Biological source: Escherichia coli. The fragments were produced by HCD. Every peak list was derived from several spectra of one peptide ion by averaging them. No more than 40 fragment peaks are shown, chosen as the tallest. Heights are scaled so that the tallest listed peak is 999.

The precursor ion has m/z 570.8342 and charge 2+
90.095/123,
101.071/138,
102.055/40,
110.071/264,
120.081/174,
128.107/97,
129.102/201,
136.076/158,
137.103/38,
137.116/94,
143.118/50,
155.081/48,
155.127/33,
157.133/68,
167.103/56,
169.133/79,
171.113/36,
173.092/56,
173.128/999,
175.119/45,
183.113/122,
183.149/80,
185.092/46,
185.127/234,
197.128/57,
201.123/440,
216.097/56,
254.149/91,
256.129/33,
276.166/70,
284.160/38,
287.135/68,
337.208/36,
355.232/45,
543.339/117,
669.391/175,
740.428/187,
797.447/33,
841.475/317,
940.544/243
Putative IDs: {"TVVTAVSQAVR[+10.0083]": "confident, 99%"}
Intensity explained: 61%
Backbone bonds with an ion: 6 of 10
From protein: Aminopeptidase N (pepN, P04825)
Location: 34-44
Taxon: Escherichia coli
Order not fixed by the main ion series: T1-V2, V6-Q8, A9-V10
Peaks accounted for: 101.071 is Q immonium | 143.118 is internal AV-CO | 155.081 is internal TA-H2O | 171.113 is internal AV | 173.092 is internal TA | 173.128 is a2 | 183.113 is b2-H2O | 185.127 is y1 | 201.123 is b2 | 216.097 is internal SQ | 287.135 is internal SQA | 355.232 is y3 | 669.391 is y6 | 740.428 is y7 | 841.475 is y8 | 940.544 is y9